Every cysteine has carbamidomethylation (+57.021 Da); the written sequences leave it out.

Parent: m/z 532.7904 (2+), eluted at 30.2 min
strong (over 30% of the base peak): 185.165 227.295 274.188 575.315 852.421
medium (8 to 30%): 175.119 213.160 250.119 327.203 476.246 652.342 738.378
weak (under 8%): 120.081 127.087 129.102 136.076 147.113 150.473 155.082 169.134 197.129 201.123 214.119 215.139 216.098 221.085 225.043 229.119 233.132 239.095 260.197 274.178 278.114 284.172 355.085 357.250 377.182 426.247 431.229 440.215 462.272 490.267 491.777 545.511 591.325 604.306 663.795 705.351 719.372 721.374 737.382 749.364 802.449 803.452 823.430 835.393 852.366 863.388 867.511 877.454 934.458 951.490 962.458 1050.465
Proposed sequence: LVNYVSDVR
Conf.: confident
Next best: none found
Mods: none; Precursor mass error: +0.0 ppm; Share of listed intensity explained: 75%; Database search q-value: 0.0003; Protein match: Cell surface glycoprotein MUC18 (MCAM, P43121); Protein positions: 339-347; Organism: Homo sapiens; Peptide ends: one end was not made by the enzyme
Fragment matches:
- 136.076: Imm-Y
- 175.119: y1+
- 185.165: a2+
- 213.160: b2+
- 214.119: int. VN
- 250.119: int. NY-CO
- 274.188: y2+
- 278.114: int. NY
- 327.203: b3+
- 377.182: int. VNY
- 462.272: a4+
- 476.246: y4+
- 490.267: b4+
- 575.315: y5+
- 738.378: y6+
- 835.393: y7-NH3+
- 852.421: y7+
- 934.458: y8-NH3+
- 951.490: y8+

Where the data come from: The biological material was derived from Homo sapiens. The protein sample was treated with trypsin for digestion. MS2 spectra: HCD, acquired on Orbitrap Exploris 480.